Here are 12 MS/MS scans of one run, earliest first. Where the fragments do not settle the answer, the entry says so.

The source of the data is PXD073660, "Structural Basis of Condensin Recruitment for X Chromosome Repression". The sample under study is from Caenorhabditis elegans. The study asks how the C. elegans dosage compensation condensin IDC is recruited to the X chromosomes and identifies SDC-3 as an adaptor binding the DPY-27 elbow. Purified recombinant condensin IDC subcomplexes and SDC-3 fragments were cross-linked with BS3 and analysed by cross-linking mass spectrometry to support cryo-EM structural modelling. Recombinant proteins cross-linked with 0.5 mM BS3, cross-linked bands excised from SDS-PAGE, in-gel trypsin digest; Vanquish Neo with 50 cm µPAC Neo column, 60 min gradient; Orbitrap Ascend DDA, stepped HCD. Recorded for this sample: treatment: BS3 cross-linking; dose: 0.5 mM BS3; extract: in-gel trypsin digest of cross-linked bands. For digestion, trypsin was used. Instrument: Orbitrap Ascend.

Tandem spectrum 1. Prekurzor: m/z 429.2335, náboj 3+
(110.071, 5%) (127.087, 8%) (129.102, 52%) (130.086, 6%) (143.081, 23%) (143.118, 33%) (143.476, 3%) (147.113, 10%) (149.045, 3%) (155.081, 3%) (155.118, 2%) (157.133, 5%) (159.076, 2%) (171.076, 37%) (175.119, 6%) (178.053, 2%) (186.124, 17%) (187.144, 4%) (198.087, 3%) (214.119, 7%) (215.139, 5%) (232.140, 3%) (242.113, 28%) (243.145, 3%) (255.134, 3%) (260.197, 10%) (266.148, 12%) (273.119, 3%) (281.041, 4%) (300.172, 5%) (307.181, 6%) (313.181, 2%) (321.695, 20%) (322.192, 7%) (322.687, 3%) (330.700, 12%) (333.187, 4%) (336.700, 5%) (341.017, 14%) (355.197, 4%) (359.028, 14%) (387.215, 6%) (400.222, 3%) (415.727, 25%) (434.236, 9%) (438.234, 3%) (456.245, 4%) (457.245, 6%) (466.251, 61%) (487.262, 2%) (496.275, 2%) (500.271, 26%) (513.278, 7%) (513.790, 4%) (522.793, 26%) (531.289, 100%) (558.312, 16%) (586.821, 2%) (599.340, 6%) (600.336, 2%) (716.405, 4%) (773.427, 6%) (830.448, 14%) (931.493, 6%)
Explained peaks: 175.119 = y1 | 232.140 = y2 | 333.187 = y3 | 434.236 = y4 | 531.289 = y5 | 266.148 = y5^2 | 716.405 = y7 | 773.427 = y8 | 387.215 = y8^2 | 830.448 = y9 | 415.727 = y9^2 | 931.493 = y10 | 466.251 = y10^2 | 522.793 = y11^2 | 558.312 = y12^2 | 586.821 = y13^2 | 171.076 = b2 | 242.113 = b3 | 355.197 = b4 | 456.245 = b5 | 513.278 = y5-H2O | 457.245 = y10-H2O^2 | 513.790 = y11-H2O^2 | 438.234 = b5-H2O | 143.081 = a2 | 214.119 = a3 | 159.076 = int. TG | 186.124 = int. GK | 187.144 = int. LT-CO | 215.139 = int. LT | 243.145 = int. GGK | 273.119 = int. TGGG
Possible sequences: {"(+26.02)-SGALTGGGKPTTGR": "moderate"}

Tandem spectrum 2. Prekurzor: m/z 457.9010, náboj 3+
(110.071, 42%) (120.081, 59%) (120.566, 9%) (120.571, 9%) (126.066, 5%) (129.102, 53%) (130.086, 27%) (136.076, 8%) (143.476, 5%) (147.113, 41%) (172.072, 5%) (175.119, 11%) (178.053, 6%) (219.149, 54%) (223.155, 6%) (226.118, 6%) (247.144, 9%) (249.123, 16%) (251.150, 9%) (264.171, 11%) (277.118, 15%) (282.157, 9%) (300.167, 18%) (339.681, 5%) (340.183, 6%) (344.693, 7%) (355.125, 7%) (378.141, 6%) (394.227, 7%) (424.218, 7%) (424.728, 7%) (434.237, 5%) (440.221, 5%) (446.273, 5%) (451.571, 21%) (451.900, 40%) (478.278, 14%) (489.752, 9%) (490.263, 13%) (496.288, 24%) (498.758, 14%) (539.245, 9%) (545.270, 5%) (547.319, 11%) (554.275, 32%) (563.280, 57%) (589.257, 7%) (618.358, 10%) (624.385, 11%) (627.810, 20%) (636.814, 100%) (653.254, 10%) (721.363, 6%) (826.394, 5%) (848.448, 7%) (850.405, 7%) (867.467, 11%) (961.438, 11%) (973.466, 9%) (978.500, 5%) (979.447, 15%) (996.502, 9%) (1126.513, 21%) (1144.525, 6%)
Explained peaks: 147.113 = y1 | 300.167 = y2 | 496.288 = y4 | 624.385 = y5 | 867.467 = y7 | 434.237 = y7^2 | 996.502 = y8 | 498.758 = y8^2 | 563.280 = y9^2 | 636.814 = y10^2 | 247.144 = b2 | 973.466 = b8 | 129.102 = y1-H2O | 130.086 = y1-NH3 | 282.157 = y2-H2O | 478.278 = y4-H2O | 978.500 = y8-H2O | 489.752 = y8-H2O^2 | 554.275 = y9-H2O^2 | 627.810 = y10-H2O^2 | 219.149 = a2 | 451.900 = prec-H2O^3 | 249.123 = int. FE-CO | 277.118 = int. FE | 110.071 = immonium H | 120.081 = immonium F
Possible sequences: {"VFEENEKPVH(+15.99)K": "high"}
Mass error: -1.4 ppm; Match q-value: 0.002

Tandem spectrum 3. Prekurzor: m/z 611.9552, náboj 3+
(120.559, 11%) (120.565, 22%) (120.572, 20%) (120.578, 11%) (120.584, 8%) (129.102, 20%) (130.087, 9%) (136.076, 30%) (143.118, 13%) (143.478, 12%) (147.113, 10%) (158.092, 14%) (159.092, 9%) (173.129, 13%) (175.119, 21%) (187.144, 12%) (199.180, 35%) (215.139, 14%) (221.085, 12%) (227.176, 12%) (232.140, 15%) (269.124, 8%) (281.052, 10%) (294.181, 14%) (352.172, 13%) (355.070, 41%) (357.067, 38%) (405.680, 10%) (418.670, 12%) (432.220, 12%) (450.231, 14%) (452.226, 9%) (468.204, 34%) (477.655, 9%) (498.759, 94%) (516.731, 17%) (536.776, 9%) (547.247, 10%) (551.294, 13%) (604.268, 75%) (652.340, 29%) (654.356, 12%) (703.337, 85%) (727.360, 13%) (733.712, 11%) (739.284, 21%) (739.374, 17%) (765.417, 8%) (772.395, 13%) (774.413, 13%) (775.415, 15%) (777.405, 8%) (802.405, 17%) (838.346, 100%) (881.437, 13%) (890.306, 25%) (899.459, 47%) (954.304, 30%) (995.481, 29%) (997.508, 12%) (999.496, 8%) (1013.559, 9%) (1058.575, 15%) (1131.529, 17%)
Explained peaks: 175.119 = y1 | 432.220 = y3 | 547.247 = y4 | 604.268 = y5 | 703.337 = y6 | 352.172 = y6^2 | 802.405 = y7 | 899.459 = y8 | 450.231 = y8^2 | 498.759 = y9^2 | 739.284 = b6 | 838.346 = b7 | 468.204 = b8^2 | 516.731 = b9^2 | 1131.529 = b10 | 158.092 = y1-NH3 | 294.181 = int. VPP | 159.092 = immonium W
Possible sequences: {"N(+0.98)DNAHWVPPVVGDQER": "moderate", "NDN(+0.98)AHWVPPVVGDQER": "very low"}
These differ only in where the modification sits.

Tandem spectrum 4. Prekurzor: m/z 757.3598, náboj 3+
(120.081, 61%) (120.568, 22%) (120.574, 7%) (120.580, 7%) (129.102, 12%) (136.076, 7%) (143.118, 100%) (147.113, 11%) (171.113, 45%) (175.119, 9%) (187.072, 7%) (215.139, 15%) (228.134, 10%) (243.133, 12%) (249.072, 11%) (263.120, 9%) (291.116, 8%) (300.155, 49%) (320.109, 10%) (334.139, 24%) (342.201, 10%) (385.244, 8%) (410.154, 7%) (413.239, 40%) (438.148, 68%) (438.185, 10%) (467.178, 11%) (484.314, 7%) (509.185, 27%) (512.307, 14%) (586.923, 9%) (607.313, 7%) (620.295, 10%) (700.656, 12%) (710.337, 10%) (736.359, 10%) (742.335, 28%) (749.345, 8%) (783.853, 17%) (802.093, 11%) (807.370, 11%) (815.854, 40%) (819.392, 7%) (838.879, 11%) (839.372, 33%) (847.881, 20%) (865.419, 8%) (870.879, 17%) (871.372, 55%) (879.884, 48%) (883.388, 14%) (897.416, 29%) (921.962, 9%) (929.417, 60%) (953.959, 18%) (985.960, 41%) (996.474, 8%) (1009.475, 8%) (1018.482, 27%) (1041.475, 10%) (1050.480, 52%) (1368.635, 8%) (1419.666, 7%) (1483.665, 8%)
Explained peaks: 147.113 = y1 | 883.388 = y7 | 996.474 = y8 | 620.295 = y10^2 | 1368.635 = y11 | 1483.665 = y12 | 742.335 = y12^2 | 815.854 = y13^2 | 879.884 = y14^2 | 929.417 = y15^2 | 985.960 = y16^2 | 1050.480 = y17^2 | 700.656 = y17^3 | 171.113 = b2 | 300.155 = b3 | 413.239 = b4 | 512.307 = b5 | 129.102 = y1-H2O | 783.853 = y13-CH4SO^2 | 847.881 = y14-CH4SO^2 | 870.879 = y14-H2O^2 | 871.372 = y14-NH3^2 | 897.416 = y15-CH4SO^2 | 953.959 = y16-CH4SO^2 | 1018.482 = y17-CH4SO^2 | 1041.475 = y17-H2O^2 | 143.118 = a2 | 385.244 = a4 | 484.314 = a5 | 215.139 = int. EL-CO | 228.134 = int. VQ | 243.133 = int. EL | 342.201 = int. VEL
Possible sequences: {"AVELVQM(+15.99)DEDKLMEAM(+31.99)IEK": "low", "AVELVQM(+15.99)DEDKLM(+31.99)EAMIEK": "low"}
These differ only in where the modification sits.

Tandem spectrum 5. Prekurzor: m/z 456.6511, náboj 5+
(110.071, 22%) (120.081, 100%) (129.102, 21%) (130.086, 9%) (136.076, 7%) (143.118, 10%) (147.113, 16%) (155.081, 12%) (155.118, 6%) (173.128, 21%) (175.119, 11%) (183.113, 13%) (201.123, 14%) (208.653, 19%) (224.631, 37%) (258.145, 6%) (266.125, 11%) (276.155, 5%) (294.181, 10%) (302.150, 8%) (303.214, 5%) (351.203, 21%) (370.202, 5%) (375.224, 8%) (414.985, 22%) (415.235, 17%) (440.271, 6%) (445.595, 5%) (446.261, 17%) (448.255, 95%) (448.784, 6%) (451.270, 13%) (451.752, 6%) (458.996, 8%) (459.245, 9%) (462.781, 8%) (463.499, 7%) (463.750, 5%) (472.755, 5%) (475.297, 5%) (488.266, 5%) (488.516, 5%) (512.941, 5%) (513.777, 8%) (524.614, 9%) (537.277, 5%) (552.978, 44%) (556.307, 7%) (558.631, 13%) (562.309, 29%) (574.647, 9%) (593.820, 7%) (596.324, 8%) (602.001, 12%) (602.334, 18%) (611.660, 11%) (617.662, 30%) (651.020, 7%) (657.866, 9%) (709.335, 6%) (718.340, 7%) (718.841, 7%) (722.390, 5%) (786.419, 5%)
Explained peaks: 147.113 = y1 | 294.181 = y2 | 351.203 = y3 | 448.255 = y4 | 224.631 = y4^2 | 266.125 = b2 | 472.755 = b8^2 | 537.277 = b9^2 | 593.820 = b10^2 | 657.866 = b11^2 | 722.390 = b12^2 | 786.419 = b14^2 | 524.614 = b14^3 | 562.309 = b15^3 | 129.102 = y1-H2O | 130.086 = y1-NH3 | 463.750 = b8-H2O^2 | 155.081 = int. PG | 258.145 = int. KE | 302.150 = int. FPG | 415.235 = int. GLFP | 110.071 = immonium H | 120.081 = immonium F
Possible sequences: {"HQATAKLH(+57.02)ELKEAGLFPGFK": "very low", "HQATAK(+57.02)LHELKEAGLFPGFK": "very low"}
These differ only in where the modification sits.

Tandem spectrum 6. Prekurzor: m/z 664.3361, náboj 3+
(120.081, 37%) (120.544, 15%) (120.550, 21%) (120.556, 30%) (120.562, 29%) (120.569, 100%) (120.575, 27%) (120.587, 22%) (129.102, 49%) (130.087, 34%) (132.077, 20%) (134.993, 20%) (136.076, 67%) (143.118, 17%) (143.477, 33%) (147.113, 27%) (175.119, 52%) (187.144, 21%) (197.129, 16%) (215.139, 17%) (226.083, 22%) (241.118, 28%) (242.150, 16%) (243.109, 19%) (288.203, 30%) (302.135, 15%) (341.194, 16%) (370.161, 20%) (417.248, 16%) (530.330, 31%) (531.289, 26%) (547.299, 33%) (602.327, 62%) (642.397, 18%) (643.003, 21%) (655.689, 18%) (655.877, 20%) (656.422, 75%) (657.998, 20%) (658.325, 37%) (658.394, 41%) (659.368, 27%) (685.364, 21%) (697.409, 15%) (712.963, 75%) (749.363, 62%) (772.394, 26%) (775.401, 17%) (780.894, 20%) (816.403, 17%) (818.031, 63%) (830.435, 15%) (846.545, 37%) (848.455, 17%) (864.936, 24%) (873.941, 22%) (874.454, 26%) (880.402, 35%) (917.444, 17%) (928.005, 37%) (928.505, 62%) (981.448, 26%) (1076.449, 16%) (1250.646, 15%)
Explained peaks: 175.119 = y1 | 288.203 = y2 | 531.289 = y4 | 602.327 = y5 | 749.363 = y6 | 880.402 = y7 | 981.448 = y8 | 241.118 = b2 | 370.161 = b3 | 685.364 = y6-CH4SO | 816.403 = y7-CH4SO | 547.299 = b10-H2O^2 | 643.003 = prec-CH4SO^3
Possible sequences: {"(+26.02)-VDELKGTLQTMM(+15.99)AENIR": "high"}
Mass error: +0.1 ppm; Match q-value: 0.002

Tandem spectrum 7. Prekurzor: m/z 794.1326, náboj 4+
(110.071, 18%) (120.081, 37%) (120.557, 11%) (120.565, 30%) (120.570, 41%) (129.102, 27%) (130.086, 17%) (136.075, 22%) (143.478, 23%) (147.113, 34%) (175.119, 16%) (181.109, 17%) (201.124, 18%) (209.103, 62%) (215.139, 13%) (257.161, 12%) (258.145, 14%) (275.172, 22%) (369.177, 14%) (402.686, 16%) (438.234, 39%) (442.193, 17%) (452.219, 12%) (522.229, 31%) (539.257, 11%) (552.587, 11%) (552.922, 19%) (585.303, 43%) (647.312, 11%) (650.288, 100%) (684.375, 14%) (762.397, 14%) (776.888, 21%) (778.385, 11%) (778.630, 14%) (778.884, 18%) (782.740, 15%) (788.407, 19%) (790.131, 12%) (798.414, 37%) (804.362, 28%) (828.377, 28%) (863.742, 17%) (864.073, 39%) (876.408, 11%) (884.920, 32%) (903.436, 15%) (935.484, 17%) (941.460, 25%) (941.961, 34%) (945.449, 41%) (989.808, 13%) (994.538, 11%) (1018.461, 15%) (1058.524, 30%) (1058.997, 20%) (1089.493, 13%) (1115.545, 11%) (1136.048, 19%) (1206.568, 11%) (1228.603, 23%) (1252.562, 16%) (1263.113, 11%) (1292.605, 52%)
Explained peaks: 147.113 = y1 | 275.172 = y2 | 438.234 = y3 | 585.303 = y4 | 684.375 = y5 | 798.414 = y6 | 1292.605 = y10 | 1136.048 = y18^2 | 209.103 = b2 | 522.229 = b5 | 650.288 = b6 | 804.362 = b8 | 402.686 = b8^2 | 903.436 = b9 | 452.219 = b9^2 | 1018.461 = b10 | 1089.493 = b11 | 1252.562 = b12 | 828.377 = b15^2 | 552.587 = b15^3 | 884.920 = b16^2 | 941.460 = b17^2 | 863.742 = b23^3 | 129.102 = y1-H2O | 130.086 = y1-NH3 | 257.161 = y2-H2O | 258.145 = y2-NH3 | 876.408 = b16-NH3^2 | 181.109 = a2 | 201.124 = int. IS | 369.177 = int. PGVD | 442.193 = int. PTDQ | 110.071 = immonium H | 120.081 = immonium F | 136.075 = immonium Y | 552.922 = b15^3 iso1 | 864.073 = b23^3 iso1 | 941.961 = b17^2 iso1
Possible sequences: {"HAPTDQPGVDAYKQM(+15.99)LISMLM(+31.99)NVFYQK": "low", "HAPTDQPGVDAYKQM(+15.99)LISM(+31.99)LMNVFYQK": "low"}
These differ only in where the modification sits.

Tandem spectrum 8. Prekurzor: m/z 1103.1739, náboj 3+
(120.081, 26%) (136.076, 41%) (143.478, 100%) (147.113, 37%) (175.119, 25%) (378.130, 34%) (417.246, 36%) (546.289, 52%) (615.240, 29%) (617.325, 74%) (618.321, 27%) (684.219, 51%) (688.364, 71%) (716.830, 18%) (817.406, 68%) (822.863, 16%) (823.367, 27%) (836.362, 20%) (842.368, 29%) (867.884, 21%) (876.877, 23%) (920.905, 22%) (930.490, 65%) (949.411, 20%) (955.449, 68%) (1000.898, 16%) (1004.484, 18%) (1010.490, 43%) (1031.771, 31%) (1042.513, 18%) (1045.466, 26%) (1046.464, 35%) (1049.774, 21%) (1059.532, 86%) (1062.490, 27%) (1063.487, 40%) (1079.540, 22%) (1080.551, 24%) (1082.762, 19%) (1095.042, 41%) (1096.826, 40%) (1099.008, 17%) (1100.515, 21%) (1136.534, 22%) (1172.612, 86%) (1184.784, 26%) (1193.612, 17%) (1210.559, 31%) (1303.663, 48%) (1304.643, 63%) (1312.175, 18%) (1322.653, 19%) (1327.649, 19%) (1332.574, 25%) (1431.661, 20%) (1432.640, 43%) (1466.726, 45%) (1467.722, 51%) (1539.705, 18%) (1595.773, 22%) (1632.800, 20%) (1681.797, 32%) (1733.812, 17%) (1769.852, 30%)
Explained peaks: no ion series assigned
Possible sequences: no confident match

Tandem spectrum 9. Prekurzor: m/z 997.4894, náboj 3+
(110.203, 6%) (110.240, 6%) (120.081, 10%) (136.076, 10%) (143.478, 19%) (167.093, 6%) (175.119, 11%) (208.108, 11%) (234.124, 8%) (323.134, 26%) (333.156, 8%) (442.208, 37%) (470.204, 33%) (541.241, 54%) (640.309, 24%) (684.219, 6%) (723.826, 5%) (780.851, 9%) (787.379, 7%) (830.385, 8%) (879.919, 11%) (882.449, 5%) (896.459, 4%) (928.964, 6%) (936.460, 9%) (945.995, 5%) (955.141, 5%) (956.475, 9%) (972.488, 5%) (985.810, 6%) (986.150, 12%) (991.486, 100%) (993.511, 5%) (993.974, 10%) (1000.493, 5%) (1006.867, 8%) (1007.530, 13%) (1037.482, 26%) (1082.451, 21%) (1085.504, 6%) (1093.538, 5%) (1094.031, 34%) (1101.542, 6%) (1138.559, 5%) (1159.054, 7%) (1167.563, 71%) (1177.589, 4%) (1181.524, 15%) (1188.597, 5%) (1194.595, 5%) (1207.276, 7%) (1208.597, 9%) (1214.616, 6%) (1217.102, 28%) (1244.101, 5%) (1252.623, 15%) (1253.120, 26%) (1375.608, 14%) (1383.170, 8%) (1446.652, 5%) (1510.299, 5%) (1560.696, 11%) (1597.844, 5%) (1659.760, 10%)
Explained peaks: 175.119 = y1 | 1082.451 = y9 | 1181.524 = y10 | 1375.608 = y11 | 1446.652 = y12 | 723.826 = y12^2 | 1560.696 = y13 | 780.851 = y13^2 | 1659.760 = y14 | 830.385 = y14^2 | 879.919 = y15^2 | 936.460 = y16^2 | 993.974 = y17^2 | 1037.482 = y18^2 | 1094.031 = y19^2 | 1167.563 = y20^2 | 1217.102 = y21^2 | 1252.623 = y22^2 | 1383.170 = y24^2 | 1085.504 = y19-NH3^2 | 1159.054 = y20-NH3^2 | 1208.597 = y21-NH3^2 | 1244.101 = y22-NH3^2 | 208.108 = b2-H2O | 323.134 = b3-NH3 | 470.204 = b4-NH3 | 541.241 = b5-NH3 | 640.309 = b6-NH3 | 787.379 = b7-NH3 | 1101.542 = b10-H2O | 1214.616 = b11-H2O | 1597.844 = b15-H2O | 896.459 = b16-H2O^2 | 945.995 = b17-H2O^2 | 991.486 = prec-H2O^3 | 333.156 = int. NFA | 120.081 = immonium F | 1253.120 = y22^2 iso1
Possible sequences: {"QPNFAVFLSDIVVNAH(+57.02)VSGEC(+57.02)ETMLR": "high"}
Mass error: +1.3 ppm; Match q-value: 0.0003

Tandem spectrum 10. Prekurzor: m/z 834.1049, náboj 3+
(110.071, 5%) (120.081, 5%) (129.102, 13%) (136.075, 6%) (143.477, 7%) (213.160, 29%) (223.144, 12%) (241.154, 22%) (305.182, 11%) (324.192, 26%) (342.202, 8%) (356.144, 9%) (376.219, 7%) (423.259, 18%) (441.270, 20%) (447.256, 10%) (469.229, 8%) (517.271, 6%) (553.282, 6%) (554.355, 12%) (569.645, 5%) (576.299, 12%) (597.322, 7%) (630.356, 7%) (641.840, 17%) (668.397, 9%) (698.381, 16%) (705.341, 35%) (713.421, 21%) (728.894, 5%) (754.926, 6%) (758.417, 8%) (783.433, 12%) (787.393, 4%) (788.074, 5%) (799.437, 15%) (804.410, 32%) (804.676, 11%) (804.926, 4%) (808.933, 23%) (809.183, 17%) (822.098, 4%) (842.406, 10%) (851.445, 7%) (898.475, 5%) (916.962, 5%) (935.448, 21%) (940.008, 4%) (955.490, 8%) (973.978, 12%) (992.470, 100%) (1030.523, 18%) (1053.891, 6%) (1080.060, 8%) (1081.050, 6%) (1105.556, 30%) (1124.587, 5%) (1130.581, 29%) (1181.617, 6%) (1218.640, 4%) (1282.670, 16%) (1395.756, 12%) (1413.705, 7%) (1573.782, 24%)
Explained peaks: 305.182 = y3 | 376.219 = y4 | 447.256 = y5 | 576.299 = y6 | 705.341 = y7 | 804.410 = y8 | 935.448 = y9 | 992.470 = y10 | 1105.556 = y11 | 553.282 = y11^2 | 1218.640 = y12 | 1573.782 = y15 | 787.393 = y15^2 | 851.445 = y16^2 | 916.962 = y17^2 | 973.978 = y18^2 | 1030.523 = y19^2 | 1080.060 = y20^2 | 1130.581 = y21^2 | 241.154 = b2 | 342.202 = b3 | 441.270 = b4 | 554.355 = b5 | 668.397 = b6 | 799.437 = b7 | 1282.670 = b11 | 641.840 = b11^2 | 1395.756 = b12 | 698.381 = b12^2 | 754.926 = b13^2 | 783.433 = b14^2 | 129.102 = y1-H2O | 223.144 = b2-H2O | 324.192 = b3-H2O | 423.259 = b4-H2O | 213.160 = a2 | 356.144 = int. PEE | 469.229 = int. PEEI
Possible sequences: {"(+26.02)-ITTVLNMKPEEILGMVEEAAGTK": "moderate"}

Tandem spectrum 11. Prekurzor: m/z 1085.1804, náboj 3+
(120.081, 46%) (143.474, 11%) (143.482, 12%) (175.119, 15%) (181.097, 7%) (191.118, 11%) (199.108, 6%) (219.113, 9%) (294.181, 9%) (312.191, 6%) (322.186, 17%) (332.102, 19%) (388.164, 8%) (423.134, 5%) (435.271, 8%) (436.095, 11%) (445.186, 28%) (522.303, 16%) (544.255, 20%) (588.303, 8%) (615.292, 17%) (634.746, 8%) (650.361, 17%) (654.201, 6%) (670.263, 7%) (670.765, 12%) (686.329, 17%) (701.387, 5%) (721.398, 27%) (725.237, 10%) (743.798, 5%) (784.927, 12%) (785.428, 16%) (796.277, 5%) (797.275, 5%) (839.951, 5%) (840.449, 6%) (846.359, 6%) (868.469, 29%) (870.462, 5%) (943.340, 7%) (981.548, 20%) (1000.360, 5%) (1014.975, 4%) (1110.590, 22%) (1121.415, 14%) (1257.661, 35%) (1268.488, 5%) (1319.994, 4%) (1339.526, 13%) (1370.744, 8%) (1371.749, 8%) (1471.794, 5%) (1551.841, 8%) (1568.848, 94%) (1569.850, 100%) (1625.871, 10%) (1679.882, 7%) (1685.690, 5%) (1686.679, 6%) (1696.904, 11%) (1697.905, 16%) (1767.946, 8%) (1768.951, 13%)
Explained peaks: 175.119 = y1 | 322.186 = y2 | 435.271 = y3 | 522.303 = y4 | 650.361 = y5 | 721.398 = y6 | 868.469 = y7 | 981.548 = y8 | 1110.590 = y9 | 1257.661 = y10 | 1370.744 = y11 | 1471.794 = y12 | 1568.848 = y13 | 784.927 = y13^2 | 1696.904 = y14 | 1767.946 = y15 | 332.102 = b2 | 445.186 = b3 | 544.255 = b4 | 615.292 = b5 | 686.329 = b6 | 846.359 = b7 | 1121.415 = b9 | 1268.488 = b10 | 1339.526 = b11 | 1685.690 = b14 | 1679.882 = y14-NH3 | 839.951 = y14-H2O^2 | 840.449 = y14-NH3^2 | 181.097 = int. PT-H2O | 191.118 = int. FA-CO | 199.108 = int. PT | 219.113 = int. FA | 294.181 = int. PTL-H2O | 312.191 = int. PTL | 423.134 = int. C(+57.02)DF | 436.095 = int. C(+57.02)C(+57.02)D | 588.303 = int. PTLFE | 701.387 = int. PTLFEL | 120.081 = immonium F | 785.428 = y13^2 iso1 | 1371.749 = y11 iso1 | 1569.850 = y13 iso1 | 1686.679 = b14 iso1 | 1697.905 = y14 iso1 | 1768.951 = y15 iso1
Possible sequences: {"(+57.02)-C(+57.02)NLVAAC(+57.02)C(+57.02)DFAFAQPTLFELFAQSLFR": "moderate"}

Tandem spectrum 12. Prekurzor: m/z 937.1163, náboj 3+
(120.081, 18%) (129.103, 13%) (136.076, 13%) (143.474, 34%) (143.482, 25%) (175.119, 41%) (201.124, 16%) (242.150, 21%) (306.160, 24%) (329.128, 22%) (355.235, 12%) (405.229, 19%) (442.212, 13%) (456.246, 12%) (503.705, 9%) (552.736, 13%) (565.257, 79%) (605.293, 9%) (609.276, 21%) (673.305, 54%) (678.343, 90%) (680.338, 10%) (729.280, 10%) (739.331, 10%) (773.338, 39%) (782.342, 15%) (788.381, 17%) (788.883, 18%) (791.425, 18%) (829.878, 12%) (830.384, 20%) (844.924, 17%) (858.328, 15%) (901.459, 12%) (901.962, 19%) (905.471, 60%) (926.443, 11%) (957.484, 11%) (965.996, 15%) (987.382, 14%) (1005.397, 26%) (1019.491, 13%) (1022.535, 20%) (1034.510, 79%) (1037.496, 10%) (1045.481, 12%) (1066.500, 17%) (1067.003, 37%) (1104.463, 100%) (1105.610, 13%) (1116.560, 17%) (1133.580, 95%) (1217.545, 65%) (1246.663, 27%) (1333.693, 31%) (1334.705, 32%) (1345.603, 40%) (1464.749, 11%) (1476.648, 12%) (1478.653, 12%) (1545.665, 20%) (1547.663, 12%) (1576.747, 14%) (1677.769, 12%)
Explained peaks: no ion series assigned
Possible sequences: unknown